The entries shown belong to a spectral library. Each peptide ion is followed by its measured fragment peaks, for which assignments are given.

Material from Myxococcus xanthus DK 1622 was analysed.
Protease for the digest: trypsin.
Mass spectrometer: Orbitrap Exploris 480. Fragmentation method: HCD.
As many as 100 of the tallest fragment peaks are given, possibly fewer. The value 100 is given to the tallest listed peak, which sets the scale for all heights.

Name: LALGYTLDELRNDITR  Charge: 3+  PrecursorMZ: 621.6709
253.191 1
261.158 1
279.170 3
298.212 3 b3
322.137 1 int(GYT)
326.172 2
334.177 2 int(LGY)
341.705 2
344.180 2
355.234 2 b4
358.210 4
389.253 8 y3
416.193 1
427.237 1
444.257 5 y7++
453.784 2
454.276 2
473.238 2
502.300 3
502.810 6
505.278 3
508.777 11 y8++
518.293 2 b5
538.324 3
566.293 5 y9++
573.309 2
576.316 5
594.281 2
604.319 2
613.333 2
616.605 2
660.359 2
673.357 26 y11++
689.398 3
702.421 3
708.729 2
709.073 2
716.904 4
717.396 2
717.893 2
745.883 2 y12-H2O++
746.758 2
754.891 25 y12++
774.395 4 y13-H2O++
774.897 7 y13-H2O++ isotope
782.427 3
782.922 4
783.400 100 y13++
783.590 3
793.399 2
817.923 2
830.936 3 y14-H2O++
836.468 3
839.941 70 y14++
849.486 4
850.467 2
873.453 2
875.460 30 y15++
906.555 3
930.468 5
1003.611 3
1004.617 4
1029.541 4
1114.547 2 y9-NH3
1120.541 2
1177.550 2
1218.713 1
1290.637 4
Match probability: 0.99

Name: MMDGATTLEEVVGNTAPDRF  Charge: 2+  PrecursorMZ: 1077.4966
252.134 5 int(TAP-H2O)
270.146 5 int(TAP)
279.098 9
322.186 15 y2
333.193 12
344.181 9 int(TLE)
347.138 5
348.121 13
366.130 16
375.134 15 int(MDGA)
378.117 12 b3
385.174 21 int(TAPD)
404.230 15
419.160 12
430.178 8
435.137 6 b4
439.255 5
458.173 10
476.185 7
478.181 10 a5
503.302 5
506.175 7 b5
531.220 6
534.269 81 y4
587.252 6
589.217 9 b6-H2O
604.347 11
605.306 29 y5
607.222 9 b6
672.262 10
690.270 13 b7-H2O
706.351 20 y6
708.269 6 b7
785.342 9
801.384 5
803.346 17 b8-H2O
817.364 6
820.396 19 y7
821.375 14
847.443 18
850.431 15
850.919 19
854.397 6
857.402 5
859.435 69
877.418 100 y8
894.956 5
932.393 9 b9-H2O
950.405 6 b9
959.470 5 y9-NH3
960.536 12
969.416 8
971.534 5
976.485 73 y9
986.487 5
1031.569 8
1047.476 5
1059.487 8
1061.437 5 b10-H2O
1068.494 19 prec-H2O++
1075.556 40 y10
1079.443 14 b10
1161.500 6
1167.554 13
1178.514 13 b11
1186.588 7 y11-H2O
1189.646 13
1190.631 8
1204.593 39 y11
1229.579 9
1259.563 5 b12-H2O
1276.670 6
1277.585 6 b12
1280.646 8
1296.620 7
1315.640 9 y12-H2O
1316.636 11 y12-NH3
1333.650 100 y12
1381.688 9
1382.683 9
1446.729 42 y13
1530.740 6 y14-NH3
1531.699 7 b15-H2O
1547.765 46 y14
1549.229 5
1549.315 5
1569.733 11
1620.805 7
1621.794 9
1630.825 5 y15-H2O
1631.792 5 y15-NH3
1648.830 42 y15
1649.803 33
1650.844 10
1698.784 5
1699.824 9
1717.876 36
1777.919 9
1891.928 8 y18
1892.926 11 y18 isotope
Match probability: 0.99

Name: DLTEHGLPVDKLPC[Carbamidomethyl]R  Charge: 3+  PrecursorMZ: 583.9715
263.139 32
265.117 2
266.151 4
273.146 2 y4++
274.104 2
280.130 3
293.112 2
308.171 3 int(HGL)
312.154 6 b3-H2O
330.169 2 b3
337.193 8 y5++
357.212 4 int(DKL)
364.152 2
369.693 4
374.216 2
377.180 3
394.708 3 y6++
401.236 5
408.224 3
415.178 2 y3-NH3
431.237 4
432.203 48 y3
434.200 2
434.741 2
435.248 10
440.254 5 int(PVDK)
448.221 3
474.263 4
474.767 10
479.263 8
483.271 2
483.775 100
484.764 27
485.257 8
488.289 6
492.769 10 y8++
503.257 2
507.933 5 y13+++
508.269 6 y13+++ isotope
519.252 2
525.287 2
534.294 6
538.263 4
540.288 4
545.288 16 y4
552.638 2
559.323 3
568.273 2 a5
574.820 5
575.330 3
577.828 5 y10++
577.959 4
578.309 7
578.821 2
581.323 2
596.267 3 b5
616.344 3
630.359 5
645.848 2
646.352 13 y11++
650.850 4 b12-H2O++
653.291 5 b6
659.857 4 b12++
673.382 8 y5
701.402 5
702.381 4
704.406 15
710.365 4
711.371 9
713.394 3
738.378 4 a7
739.372 2
746.838 2
748.365 3 b7-H2O
759.426 2
761.397 12 y13++
766.375 20 b7
772.433 4
788.409 14 y6
810.433 2
840.414 2
866.458 3
867.460 8
869.488 15
873.485 2
874.489 3
887.477 3 y7
890.417 3
927.495 2
948.520 4
962.491 6 b9
966.545 6
967.520 9
968.508 28
983.434 2
984.534 9 y8
1019.451 2
1077.525 8 b10
1120.500 4
1205.612 2 b11
Match probability: 0.99

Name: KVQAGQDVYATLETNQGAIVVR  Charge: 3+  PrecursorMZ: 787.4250
268.166 4
274.187 37 y2
297.156 21
318.145 21 int(YAT-H2O)
327.130 4
336.156 6 int(YAT)
344.187 8
356.230 11 b3
364.189 6 b7++
372.151 6 int(AGQD)
373.256 53 y3
399.727 8
413.724 11 b8++
427.270 7 b4
428.195 9
479.280 6 y9++
483.184 4
486.340 31 y4
495.258 15 b9++
526.280 4
530.775 12 b10++
531.772 4
557.380 17 y5
558.294 5
558.796 5
559.287 6
572.293 28 b11-H2O++
574.322 13
581.300 26 b11++
582.829 4
585.295 4
591.336 7 y11-H2O++
599.281 4
612.346 9 b6
614.399 98 y6
614.836 13
615.414 26
628.837 20 b12-H2O++
638.339 5
642.359 5 y12-NH3++
679.341 6
679.856 10
693.359 8 b13-H2O++
698.359 5
702.361 5 b13++
725.435 8 y7-NH3
727.374 30 b7
742.458 49 y7
752.887 4 b14++
753.418 7
765.852 5
770.407 5
775.402 4
775.746 8
778.383 8
779.361 5
781.424 6 prec-H2O+++
781.746 15 prec-NH3+++
798.452 4 a8
809.417 8 b8-NH3
822.434 4
826.443 75 b8
839.469 9 y8-NH3
856.502 67 y8
861.419 6
865.421 4 b16-NH3++
873.939 10 b16++
889.487 12
902.447 5 b17++
929.459 4 b18-NH3++
932.447 7
940.527 19 y9-NH3
957.549 97 y9
972.488 4 b9-NH3
989.508 35 b9
1015.493 8
1043.528 5
1050.587 7
1051.564 6
1060.544 41 b10
1068.579 20 y10-H2O
1069.570 29 y10-NH3
1086.592 100 y10
1117.575 4
1143.578 40 b11-H2O
1147.635 29
1161.588 46 b11
1181.659 6 y11-H2O
1182.652 10 y11-NH3
1199.676 27 y11
1256.665 6 b12-H2O
1274.678 16 b12
1282.721 5 y12-H2O
1283.707 9 y12-NH3
1284.693 5
1300.721 17 y12
1371.766 7 y13
1372.759 7 y13 isotope
1403.720 17 b13
1504.769 4 b14
Match probability: 0.99

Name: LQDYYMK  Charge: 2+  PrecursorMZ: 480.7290
251.102 15
251.150 5
253.092 6
258.145 3
260.143 3 y2-H2O
276.156 8
278.154 24 y2
279.098 11
286.143 5
297.636 3
299.669 5
327.132 3
328.116 4
342.684 7
350.220 6
352.162 5
357.178 5 b3
358.183 8
360.200 6
369.188 5
375.228 17
389.241 6
391.194 4
400.231 6
402.542 3
407.156 5
415.182 5 y6-H2O++
423.734 4
434.219 4
441.214 18 y3
442.157 13
443.168 3
459.270 9
463.233 5
472.325 3
474.628 9
474.960 8
483.762 4
484.326 4
485.331 4
499.301 10
500.287 13
504.280 4
513.778 4
518.285 4
525.200 4
545.304 17
548.287 6
549.823 28
553.193 6
557.343 8
570.230 5
570.369 9
571.280 9
572.346 6
587.291 5
590.259 4
598.332 28
603.804 9
604.284 18 y4
605.314 41
606.367 100
612.313 9
619.305 8
626.913 4
629.339 3
632.355 4
646.352 27
649.336 4
655.758 3
655.898 60
660.889 7
670.422 8
671.381 10
684.361 11
696.407 4
697.413 7
705.301 3
715.362 15
716.349 38
718.394 5
719.305 59 y5
732.393 6
733.373 69
743.364 4
749.445 4
759.436 20
760.417 16
761.409 14
762.403 7
784.465 6
811.428 4
829.371 5 y6-H2O
830.338 41 y6-NH3
833.487 4
846.458 29
847.351 32 y6
867.547 5
924.525 4
982.547 4
Match probability: 0.99